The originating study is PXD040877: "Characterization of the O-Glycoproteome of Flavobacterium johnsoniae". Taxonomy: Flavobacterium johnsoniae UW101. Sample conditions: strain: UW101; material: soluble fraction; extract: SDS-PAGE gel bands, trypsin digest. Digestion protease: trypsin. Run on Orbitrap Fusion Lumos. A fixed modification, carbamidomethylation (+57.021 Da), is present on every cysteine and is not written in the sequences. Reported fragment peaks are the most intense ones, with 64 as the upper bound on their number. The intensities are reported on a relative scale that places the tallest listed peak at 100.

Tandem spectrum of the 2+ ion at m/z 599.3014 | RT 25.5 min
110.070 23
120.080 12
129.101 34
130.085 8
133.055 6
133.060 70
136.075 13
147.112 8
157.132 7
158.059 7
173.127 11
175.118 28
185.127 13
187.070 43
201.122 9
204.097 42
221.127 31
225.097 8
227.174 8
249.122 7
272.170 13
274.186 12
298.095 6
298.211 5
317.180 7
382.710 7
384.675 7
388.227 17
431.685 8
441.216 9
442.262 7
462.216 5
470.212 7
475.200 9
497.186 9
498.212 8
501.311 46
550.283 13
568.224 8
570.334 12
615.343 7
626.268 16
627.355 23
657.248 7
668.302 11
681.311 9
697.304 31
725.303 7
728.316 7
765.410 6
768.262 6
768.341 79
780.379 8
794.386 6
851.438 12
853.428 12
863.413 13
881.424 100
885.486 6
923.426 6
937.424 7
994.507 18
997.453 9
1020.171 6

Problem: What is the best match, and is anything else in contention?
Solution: TVCHQAALLAN, probability 99%

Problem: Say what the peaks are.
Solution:
| m/z | ion |
|---|---|
| 110.070 | H immonium |
| 133.060 | y1+ |
| 157.132 | int(AL-CO) |
| 173.127 | a2+ |
| 185.127 | int(AL) |
| 187.070 | y2-NH3+ |
| 201.122 | b2+ |
| 204.097 | y2+ |
| 227.174 | int(LL) |
| 298.095 | int(CH) |
| 298.211 | int(ALL) |
| 317.180 | y3+ |
| 384.675 | b7++ |
| 441.216 | b8++ |
| 470.212 | a4+ |
| 497.186 | int(CHQA) |
| 498.212 | b4+ |
| 626.268 | b5+ |
| 697.304 | b6+ |
| 768.341 | b7+ |
| 853.428 | a8+ |
| 863.413 | b8-H2O+ |
| 881.424 | b8+ |
| 994.507 | b9+ |

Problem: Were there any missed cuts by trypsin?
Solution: Missed sites: 0.